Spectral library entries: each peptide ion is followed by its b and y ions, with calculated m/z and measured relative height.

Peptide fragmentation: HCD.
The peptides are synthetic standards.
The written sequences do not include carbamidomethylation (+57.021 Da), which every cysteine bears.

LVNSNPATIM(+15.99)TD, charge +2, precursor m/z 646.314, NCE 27
1. 1057.535,195 <b10>
2. 910.499,100 <b9>
3. 797.415,118 <b8>
4. 764.349,674 <y7>
5. 696.367,102 <b7>
6. 596.260,86 <y5>
7. 528.278,220 <b5>
8. 495.212,123 <y4>
9. 414.235,62 <b4>
10. 382.128,603 <y3>
11. 327.203,265 <b3>
12. 235.092,999 <y2>
13. 213.160,446 <b2>
14. 134.045,141 <y1>

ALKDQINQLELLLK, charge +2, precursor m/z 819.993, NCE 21
1. 1492.873,84 <b13>
2. 1454.858,27 <y12>
3. 1379.789,153 <b12>
4. 1326.763,368 <y11>
5. 1266.705,90 <b11>
6. 1211.736,144 <y10>
7. 1153.621,92 <b10>
8. 1083.677,130 <y9>
9. 970.593,380 <y8>
10. 911.495,44 <b8>
11. 856.550,75 <y7>
12. 784.475,100 <y13²⁺>
13. 783.436,51 <b7>
14. 746.940,147 <b13²⁺>
15. 727.932,999 <y12²⁺>
16. 690.398,194 <b12²⁺>
17. 669.393,310 <b6>
18. 633.856,158 <b11²⁺>
19. 615.408,88 <y5>
20. 577.314,46 <b10²⁺>
21. 556.309,142 <b5>
22. 486.365,158 <y4>
23. 428.250,193 <b4>
24. 373.281,138 <y3>
25. 313.223,103 <b3>
26. 260.197,200 <y2>
27. 185.128,28 <b2>
28. 147.113,135 <y1>

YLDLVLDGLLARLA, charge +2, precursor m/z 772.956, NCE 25
1. 1342.773,56 <b12>
2. 1268.757,276 <y12>
3. 1153.730,98 <y11>
4. 1115.635,47 <b10>
5. 1040.646,358 <y10>
6. 1002.551,83 <b9>
7. 941.578,999 <y9>
8. 889.467,53 <b8>
9. 832.445,64 <b7>
10. 828.494,579 <y8>
11. 728.432,174 <b13²⁺>
12. 717.418,140 <b6>
13. 713.467,395 <y7>
14. 671.890,262 <b12²⁺>
15. 656.445,151 <y6>
16. 604.334,413 <b5>
17. 543.361,304 <y5>
18. 505.266,361 <b4>
19. 471.293,542 <y9²⁺>
20. 430.277,272 <y4>
21. 392.182,563 <b3>
22. 359.240,185 <y3>
23. 277.155,208 <b2>
24. 203.139,84 <y2>

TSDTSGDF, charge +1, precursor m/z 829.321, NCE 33
1. 664.242,289 <b7>
2. 526.214,291 <y5>
3. 492.194,165 <b5>
4. 425.167,221 <y4>
5. 405.162,468 <b4>
6. 338.135,154 <y3>
7. 304.114,999 <b3>
8. 281.113,439 <y2>
9. 189.087,943 <b2>
10. 166.086,337 <y1>

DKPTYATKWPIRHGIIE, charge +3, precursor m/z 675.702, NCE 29
1. 1120.626,41 <y9>
2. 934.547,109 <y8>
3. 905.473,23 <b8>
4. 891.489,288 <y15²⁺>
5. 882.981,56 <b15²⁺>
6. 842.962,33 <y14²⁺>
7. 826.439,20 <b14²⁺>
8. 792.438,18 <y13²⁺>
9. 710.907,12 <y12²⁺>
10. 675.388,999 <y11²⁺>
11. 560.817,12 <y9²⁺>
12. 546.280,18 <b9²⁺>
13. 467.777,23 <y8²⁺>
14. 261.145,58 <y2>
15. 244.129,73 <b2>
16. 148.060,90 <y1>

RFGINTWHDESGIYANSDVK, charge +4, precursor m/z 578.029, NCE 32
1. 1400.634,12 <b12>
2. 1127.538,9 <b9>
3. 1012.511,38 <b8>
4. 875.452,112 <b7>
5. 838.894,36 <b14²⁺>
6. 796.384,336 <y7>
7. 757.363,225 <b13²⁺>
8. 717.828,8 <y13²⁺>
9. 700.821,999 <b12²⁺>
10. 689.373,52 <b6>
11. 672.310,151 <b11²⁺>
12. 669.313,9 <y18³⁺>
13. 650.303,15 <b17³⁺>
14. 633.320,491 <y6>
15. 628.794,200 <b10²⁺>
16. 588.325,23 <b5>
17. 564.273,280 <b9²⁺>
18. 562.283,352 <y5>
19. 506.759,85 <b8²⁺>
20. 474.282,33 <b4>
21. 448.240,95 <y4>
22. 398.695,107 <y7²⁺>
23. 361.208,44 <y3>
24. 317.164,8 <y6²⁺>
25. 304.177,6 <b2>
26. 246.181,193 <y2>
27. 147.113,90 <y1>

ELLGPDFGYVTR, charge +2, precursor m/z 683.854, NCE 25
1. 1192.589,2 <b11>
2. 1124.573,257 <y10>
3. 1091.541,5 <b10>
4. 1011.489,999 <y9>
5. 992.472,6 <b9>
6. 954.468,595 <y8>
7. 857.415,85 <y7>
8. 829.409,5 <b8>
9. 772.388,17 <b7>
10. 742.388,224 <y6>
11. 625.319,9 <b6>
12. 619.332,38 <y11²⁺>
13. 595.320,389 <y5>
14. 562.790,760 <y10²⁺>
15. 538.298,70 <y4>
16. 510.292,2 <b5>
17. 506.248,601 <y9²⁺>
18. 477.738,792 <y8²⁺>
19. 429.211,2 <y7²⁺>
20. 413.239,98 <b4>
21. 375.235,115 <y3>
22. 356.218,148 <b3>
23. 276.167,106 <y2>
24. 243.134,815 <b2>
25. 175.119,41 <y1>